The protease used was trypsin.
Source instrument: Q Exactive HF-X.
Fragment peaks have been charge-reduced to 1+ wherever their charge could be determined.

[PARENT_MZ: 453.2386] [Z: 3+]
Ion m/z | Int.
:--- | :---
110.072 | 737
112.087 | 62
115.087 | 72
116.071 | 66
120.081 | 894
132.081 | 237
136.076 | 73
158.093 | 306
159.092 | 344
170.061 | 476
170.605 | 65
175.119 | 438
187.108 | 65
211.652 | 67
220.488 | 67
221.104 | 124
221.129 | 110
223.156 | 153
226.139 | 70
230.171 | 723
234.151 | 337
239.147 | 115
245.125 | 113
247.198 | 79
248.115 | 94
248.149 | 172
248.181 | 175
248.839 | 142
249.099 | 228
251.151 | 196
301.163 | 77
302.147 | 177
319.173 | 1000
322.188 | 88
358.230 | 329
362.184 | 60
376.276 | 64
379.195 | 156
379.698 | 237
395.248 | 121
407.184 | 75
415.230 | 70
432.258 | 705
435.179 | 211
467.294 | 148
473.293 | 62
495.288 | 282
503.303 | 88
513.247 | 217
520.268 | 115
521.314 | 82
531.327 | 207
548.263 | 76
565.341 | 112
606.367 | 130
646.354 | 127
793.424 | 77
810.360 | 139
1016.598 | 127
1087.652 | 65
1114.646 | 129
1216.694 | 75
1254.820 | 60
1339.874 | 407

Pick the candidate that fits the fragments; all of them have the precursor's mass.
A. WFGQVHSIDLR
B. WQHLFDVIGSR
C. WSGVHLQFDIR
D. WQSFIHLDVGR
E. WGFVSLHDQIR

Option B: WQHLFDVIGSR.

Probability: 99%
Fragment matches:
- 175.119: y1
- 319.173: y3
- 432.258: y4
- 531.327: y5
- 646.354: y6
- 793.424: y7
- 520.268: b8 2+
- 158.093: y1-NH3
- 245.125: y2-NH3
- 301.163: y3-H2O
- 302.147: y3-NH3
- 415.230: y4-NH3
- 435.179: b3-NH3
- 548.263: b4-NH3
- 810.360: b6-NH3
- 223.156: internal-HL-CO
- 251.151: internal-HL
- 513.247: internal-HLFD
- 110.072: imm. H
- 112.087: imm. R-NH3
- 120.081: imm. F
- 159.092: imm. W